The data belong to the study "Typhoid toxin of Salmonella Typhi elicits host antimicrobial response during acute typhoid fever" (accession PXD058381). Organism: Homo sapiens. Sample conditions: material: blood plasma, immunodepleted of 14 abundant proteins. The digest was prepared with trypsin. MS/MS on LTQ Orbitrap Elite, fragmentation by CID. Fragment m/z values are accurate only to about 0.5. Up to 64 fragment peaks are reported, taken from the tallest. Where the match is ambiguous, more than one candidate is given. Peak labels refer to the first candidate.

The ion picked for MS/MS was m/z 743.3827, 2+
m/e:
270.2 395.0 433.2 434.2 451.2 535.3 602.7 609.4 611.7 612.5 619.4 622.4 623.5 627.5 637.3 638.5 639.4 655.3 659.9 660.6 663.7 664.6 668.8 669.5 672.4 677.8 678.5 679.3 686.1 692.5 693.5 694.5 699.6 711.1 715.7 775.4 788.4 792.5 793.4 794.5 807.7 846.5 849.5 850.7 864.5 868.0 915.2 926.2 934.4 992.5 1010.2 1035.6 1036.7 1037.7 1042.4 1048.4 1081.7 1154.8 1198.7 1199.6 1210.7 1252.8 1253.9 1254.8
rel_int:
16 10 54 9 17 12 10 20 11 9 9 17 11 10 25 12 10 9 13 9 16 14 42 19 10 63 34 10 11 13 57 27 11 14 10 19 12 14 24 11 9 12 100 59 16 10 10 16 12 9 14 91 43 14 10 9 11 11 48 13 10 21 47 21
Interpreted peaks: 849.5 y8+, 1035.6 y9+, 677.8 y11++, 850.7 y8+ isotope, 693.5 y6+, 433.2 b3-H2O+ or b7++, 1198.7 y10+, 1036.7 y9+ isotope, 694.5 y6+ isotope, 637.3 b4+, 793.4 b6+, 609.4 a4+, 775.4 b6-H2O+, 451.2 b3+, 622.4 y5+, 270.2 b2-H2O+, 864.5 b7+, 792.5 y7+, 1199.6 y10+ isotope, 846.5 b7-H2O+, 535.3 y4+, 794.5 b6+ isotope, 619.4 b4-H2O+
Top candidate: MK[Formyl]YWGVASFLQK
Confidence: tentative
Competing matches: [Formyl]-MKYWGVASFLQK [doubtful]
Protein match: Retinol-binding protein 4 (RBP4, P02753)
Residues: 106-117
Protein's organism: Homo sapiens
Measured neutral mass: 1484.751 Da